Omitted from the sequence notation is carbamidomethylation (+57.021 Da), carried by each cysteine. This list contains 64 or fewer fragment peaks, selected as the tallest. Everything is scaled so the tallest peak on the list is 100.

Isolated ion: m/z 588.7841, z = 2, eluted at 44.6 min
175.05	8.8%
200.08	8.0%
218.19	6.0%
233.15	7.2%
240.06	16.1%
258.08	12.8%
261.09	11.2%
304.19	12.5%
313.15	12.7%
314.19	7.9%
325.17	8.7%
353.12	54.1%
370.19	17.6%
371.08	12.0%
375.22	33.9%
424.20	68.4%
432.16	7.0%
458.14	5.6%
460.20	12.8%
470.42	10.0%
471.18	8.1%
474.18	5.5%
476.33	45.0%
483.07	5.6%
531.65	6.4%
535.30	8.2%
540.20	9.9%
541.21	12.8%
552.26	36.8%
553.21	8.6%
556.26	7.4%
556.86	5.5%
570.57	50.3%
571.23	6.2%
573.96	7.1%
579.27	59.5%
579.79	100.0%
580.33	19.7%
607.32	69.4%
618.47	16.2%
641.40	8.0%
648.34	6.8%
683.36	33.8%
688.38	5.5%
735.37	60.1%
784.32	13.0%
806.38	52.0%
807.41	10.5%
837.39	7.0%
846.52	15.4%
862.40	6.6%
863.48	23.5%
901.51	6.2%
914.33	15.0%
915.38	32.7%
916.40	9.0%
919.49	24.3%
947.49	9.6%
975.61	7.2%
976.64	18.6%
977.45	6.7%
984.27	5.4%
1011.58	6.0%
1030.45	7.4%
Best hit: EQLAQMTAER (0.99)
Molecular formula: C47H81N15O18S
Error: -5.8 ppm
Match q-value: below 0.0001
From protein: Uncharacterized protein (AB1Y20_001093, A0AB34JCY3)
Species: Prymnesium parvum
Observed mass: 1175.554 Da
Fragment matches:
175.05	8.8% (y1)
200.08	8.0% (none)
218.19	6.0% (none)
233.15	7.2% (none)
240.06	16.1% (b2-H2O)
258.08	12.8% (b2)
261.09	11.2% (none)
304.19	12.5% (y2)
313.15	12.7% (none)
314.19	7.9% (none)
325.17	8.7% (none)
353.12	54.1% (b3-H2O)
370.19	17.6% (none)
371.08	12.0% (none)
375.22	33.9% (y3)
424.20	68.4% (b4-H2O)
432.16	7.0% (none)
458.14	5.6% (none)
460.20	12.8% (y8 2+)
470.42	10.0% (none)
471.18	8.1% (none)
474.18	5.5% (none)
476.33	45.0% (y4)
483.07	5.6% (none)
531.65	6.4% (none)
535.30	8.2% (none)
540.20	9.9% (none)
541.21	12.8% (none)
552.26	36.8% (b5-H2O)
553.21	8.6% (b5-H2O M+1)
556.26	7.4% (none)
556.86	5.5% (none)
570.57	50.3% (none)
571.23	6.2% (none)
573.96	7.1% (none)
579.27	59.5% (none)
579.79	100.0% (prec-H2O 2+)
580.33	19.7% (none)
607.32	69.4% (y5)
618.47	16.2% (none)
641.40	8.0% (none)
648.34	6.8% (none)
683.36	33.8% (b6-H2O)
688.38	5.5% (none)
735.37	60.1% (y6)
784.32	13.0% (b7-H2O)
806.38	52.0% (y7)
807.41	10.5% (y7 M+1)
837.39	7.0% (none)
846.52	15.4% (none)
862.40	6.6% (none)
863.48	23.5% (none)
901.51	6.2% (y8-H2O)
914.33	15.0% (none)
915.38	32.7% (none)
916.40	9.0% (none)
919.49	24.3% (y8)
947.49	9.6% (none)
975.61	7.2% (none)
976.64	18.6% (none)
977.45	6.7% (none)
984.27	5.4% (none)
1011.58	6.0% (none)
1030.45	7.4% (y9-NH3)

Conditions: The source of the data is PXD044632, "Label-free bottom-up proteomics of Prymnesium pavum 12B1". Sample: Prymnesium parvum. Digestion enzyme: trypsin. Precursors were fragmented using CID; instrument: Orbitrap Fusion. Fragment masses are of low resolution, good to about 0.5 m/z.